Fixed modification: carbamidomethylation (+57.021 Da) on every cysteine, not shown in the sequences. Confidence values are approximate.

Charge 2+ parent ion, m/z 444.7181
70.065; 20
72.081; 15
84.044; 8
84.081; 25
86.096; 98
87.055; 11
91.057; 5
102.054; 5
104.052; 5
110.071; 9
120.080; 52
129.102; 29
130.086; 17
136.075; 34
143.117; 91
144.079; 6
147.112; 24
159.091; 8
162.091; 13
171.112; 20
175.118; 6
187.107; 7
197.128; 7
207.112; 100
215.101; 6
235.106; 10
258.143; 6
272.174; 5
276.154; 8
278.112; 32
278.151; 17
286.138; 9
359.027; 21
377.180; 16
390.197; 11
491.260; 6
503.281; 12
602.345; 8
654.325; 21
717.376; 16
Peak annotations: {"immonium V": 72.081, "immonium K-NH3": 84.081, "immonium N": 87.055, "immonium M": 104.052, "immonium F": 120.080, "y1-H2O": 129.102, "y1-NH3": 130.086, "immonium Y": 136.075, "y1": 147.112, "a2": 207.112, "b2": 235.106, "y2": 278.151, "internal YNV": 377.180, "y4": 491.260, "y5": 654.325}
Proposed sequence: SFYNVMK
Estimated confidence: 0.95
Monoisotopic mass: 887.4211 Da
Precursor mass error: +0.6 ppm
Matched intensity: 47%
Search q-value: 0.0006
Protein: AMPH (MEDL_17398, A0A8S3R7Y7)
Protein's organism: Mytilus edulis
Observed mass: 887.422 Da
Residues the ladder does not order: S1-F2, N4-V5

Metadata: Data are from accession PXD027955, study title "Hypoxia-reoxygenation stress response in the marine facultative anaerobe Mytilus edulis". The sample originates from Mytilus edulis. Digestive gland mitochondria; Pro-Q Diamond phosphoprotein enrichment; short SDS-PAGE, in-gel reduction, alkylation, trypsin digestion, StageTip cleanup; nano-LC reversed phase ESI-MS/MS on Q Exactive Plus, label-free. Protein cleavage by trypsin.